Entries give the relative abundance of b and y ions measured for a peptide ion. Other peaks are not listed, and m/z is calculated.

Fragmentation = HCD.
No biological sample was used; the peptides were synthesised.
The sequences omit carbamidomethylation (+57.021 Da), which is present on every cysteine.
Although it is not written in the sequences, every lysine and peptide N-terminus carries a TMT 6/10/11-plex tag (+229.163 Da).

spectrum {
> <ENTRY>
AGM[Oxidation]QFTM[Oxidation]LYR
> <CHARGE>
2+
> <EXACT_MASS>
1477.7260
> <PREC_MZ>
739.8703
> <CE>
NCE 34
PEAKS
175.119=100 y1,301.207=55 b1,338.182=14 y2,358.229=24 b2,423.713=6 y6^2+,
451.266=15 y3,505.264=10 b3,598.302=10 y4,780.391=13 b5,881.439=10 b6,
974.476=6 y7,1028.474=6 b7,1141.558=4 b8
}

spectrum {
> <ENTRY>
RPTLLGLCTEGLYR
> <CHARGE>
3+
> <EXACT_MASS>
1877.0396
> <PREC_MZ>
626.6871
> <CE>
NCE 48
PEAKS
175.119=100 y1,193.639=7 b1^2+,242.166=3 b2^2+,292.690=21 b3^2+,338.182=19 y2,
349.232=14 b4^2+,386.271=31 b1,405.774=9 b5^2+,434.284=41 b6^2+,451.266=6 y3,
490.826=17 b7^2+,508.288=57 y4,570.842=12 b8^2+,584.372=9 b3,621.366=3 b9^2+,
637.330=16 y5,685.887=6 b10^2+,697.456=9 b4,714.398=3 b11^2+,738.378=22 y6,
810.540=5 b5,867.561=19 b6,898.409=19 y7,980.645=4 b7,1011.493=2 y8,
1068.514=8 y9,1181.598=4 y10
}

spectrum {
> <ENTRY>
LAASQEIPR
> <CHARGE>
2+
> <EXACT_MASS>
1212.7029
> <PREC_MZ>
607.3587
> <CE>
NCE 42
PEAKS
175.119=53 y1,272.172=100 y2,343.254=29 b1,385.256=26 y3,414.291=23 b2,
485.328=24 b3,514.298=4 y4,572.361=16 b4,642.357=3 y5,700.419=23 b5,
729.389=5 y6,800.426=8 y7,829.462=36 b6,871.463=17 y8,1039.599=3 b8
}

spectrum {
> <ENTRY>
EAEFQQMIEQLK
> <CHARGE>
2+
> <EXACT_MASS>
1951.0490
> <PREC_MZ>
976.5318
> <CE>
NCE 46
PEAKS
359.213=76 b1,376.276=35 y1,430.250=48 b2,489.360=16 y2,559.292=100 b3,
617.418=8 y3,706.361=36 b4,746.461=7 y4,834.419=40 b5,859.545=3 y5,
962.478=35 b6,990.586=2 y6,1093.519=9 b7,1206.603=2 b8
}

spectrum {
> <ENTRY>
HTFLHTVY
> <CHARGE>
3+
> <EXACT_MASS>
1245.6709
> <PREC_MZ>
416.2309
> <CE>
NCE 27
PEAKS
182.081=60 y1,184.118=10 b1^2+,234.642=6 b2^2+,281.150=10 y2,308.176=13 b3^2+,
364.718=3 b4^2+,367.229=29 b1,433.248=76 b5^2+,468.277=8 b2,483.772=75 b6^2+,
533.306=5 b7^2+,615.345=30 b3,632.340=5 y5,728.429=100 b4
}

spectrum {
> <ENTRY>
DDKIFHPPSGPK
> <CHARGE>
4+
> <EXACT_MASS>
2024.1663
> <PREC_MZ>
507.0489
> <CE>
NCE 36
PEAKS
237.168=6 y2^2+,265.679=2 y3^2+,345.197=3 b1,357.721=34 y5^2+,376.276=8 y1,
405.569=5 b6^3+,406.247=100 y6^2+,409.245=8 b3^2+,437.920=2 b7^3+,460.224=7 b2,
465.787=26 b4^2+,473.328=16 y2,499.282=2 b9^3+,530.350=22 y3,539.321=74 b5^2+,
607.850=75 b6^2+,617.382=34 y4,656.377=2 b7^2+,714.435=40 y5,811.488=6 y6,
817.482=2 b3,930.566=3 b4,1077.635=8 b5
}

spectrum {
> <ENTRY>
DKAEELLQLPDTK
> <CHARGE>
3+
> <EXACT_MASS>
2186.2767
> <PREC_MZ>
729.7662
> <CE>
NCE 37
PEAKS
345.197=18 b1,351.731=2 b2^2+,376.276=10 y1,387.250=2 b3^2+,401.747=1 y5^2+,
451.771=12 b4^2+,477.323=49 y2,516.292=67 b5^2+,572.834=78 b6^2+,592.350=17 y3,
629.376=63 b7^2+,689.403=100 y4,693.406=78 b8^2+,702.455=2 b2,749.948=8 b9^2+,
773.492=2 b3,802.487=16 y5,902.535=3 b4,922.051=1 y12^2+,930.546=7 y6,
1031.577=12 b5,1043.630=3 y7,1144.661=11 b6,1156.714=1 y8,1257.745=11 b7,
1385.804=7 b8,1498.888=2 b9
}

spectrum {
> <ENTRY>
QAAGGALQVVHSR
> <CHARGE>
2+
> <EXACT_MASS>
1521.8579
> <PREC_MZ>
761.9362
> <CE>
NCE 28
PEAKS
175.119=42 y1,262.151=17 y2,358.229=100 b1,399.210=25 y3,429.266=58 b2,
498.278=17 y4,500.303=58 b3,557.324=17 b4,597.347=8 y5,614.346=8 b5,
631.364=25 b11^2+,685.383=17 b6,725.405=17 y6,798.467=17 b7,926.526=17 b8,
1023.569=42 y10,1025.594=17 b9,1094.607=50 y11,1124.662=25 b10,1165.644=50 y12,
1348.753=8 b12
}

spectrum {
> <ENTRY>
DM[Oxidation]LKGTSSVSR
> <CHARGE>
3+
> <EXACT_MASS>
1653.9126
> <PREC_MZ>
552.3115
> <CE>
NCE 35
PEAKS
175.119=100 y1,345.197=100 b1,525.809=25 y8^2+,582.351=50 y9^2+,647.857=25 b8^2+,
655.869=25 y10^2+
}

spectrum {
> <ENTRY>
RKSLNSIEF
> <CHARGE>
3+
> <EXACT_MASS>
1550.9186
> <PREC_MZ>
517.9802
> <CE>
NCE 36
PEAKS
166.086=46 y1,295.129=1 y2,386.271=1 b1,472.326=4 b4^2+,529.348=32 b5^2+,
572.864=100 b6^2+,629.406=32 b7^2+,693.927=40 b8^2+,1057.688=1 b5,1144.720=2 b6
}

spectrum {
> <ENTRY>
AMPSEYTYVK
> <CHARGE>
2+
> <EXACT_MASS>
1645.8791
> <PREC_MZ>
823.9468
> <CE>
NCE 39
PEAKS
301.207=86 b1,376.276=100 y1,432.248=56 b2,475.344=21 y2,529.301=2 b3,
616.333=5 b4,638.407=17 y3,739.455=12 y4,745.375=19 b5,902.518=10 y5,
908.439=7 b6,1009.486=9 b7,1172.550=5 b8,1215.646=12 y8
}

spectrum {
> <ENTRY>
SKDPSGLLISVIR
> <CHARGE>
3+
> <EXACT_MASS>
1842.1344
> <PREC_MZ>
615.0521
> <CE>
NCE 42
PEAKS
175.119=23 y1,288.203=3 y2,317.202=4 b1,337.734=3 b2^2+,387.271=2 y3,
395.247=100 b3^2+,443.774=1 b4^2+,474.303=6 y4,487.290=3 b5^2+,515.800=13 b6^2+,
572.342=22 b7^2+,587.388=5 y5,628.884=20 b8^2+,685.426=5 b9^2+,700.472=4 y6,
728.942=3 b10^2+,789.487=3 b3,813.556=2 y7,835.019=2 b12^2+,870.577=4 y8,
957.609=2 y9,1030.593=1 b6,1054.662=41 y10,1143.677=1 b7,1169.689=1 y11
}

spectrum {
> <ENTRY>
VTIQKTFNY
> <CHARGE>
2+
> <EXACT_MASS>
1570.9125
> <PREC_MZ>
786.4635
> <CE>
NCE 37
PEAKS
182.081=6 y1,329.239=100 b1,430.286=88 b2,514.847=39 b5^2+,543.370=84 b3,
565.371=46 b6^2+,638.905=25 b7^2+,671.429=74 b4,695.927=54 b8^2+,901.498=42 y5,
1029.557=41 y6,1142.641=22 y7,1243.688=80 y8
}

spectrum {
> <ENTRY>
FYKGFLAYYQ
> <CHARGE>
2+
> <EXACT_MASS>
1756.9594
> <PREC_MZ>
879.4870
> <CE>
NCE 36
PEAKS
147.076=19 y1,310.140=16 y2,377.239=9 b1,473.203=1 y3,540.302=5 b2,
551.328=47 b5^2+,607.871=69 b6^2+,643.389=100 b7^2+,724.921=32 b8^2+,806.452=6 b9^2+,
897.560=3 b3,954.581=3 b4,1101.650=7 b5,1214.734=5 b6,1285.771=7 b7,
1381.735=1 y9,1448.834=2 b8
}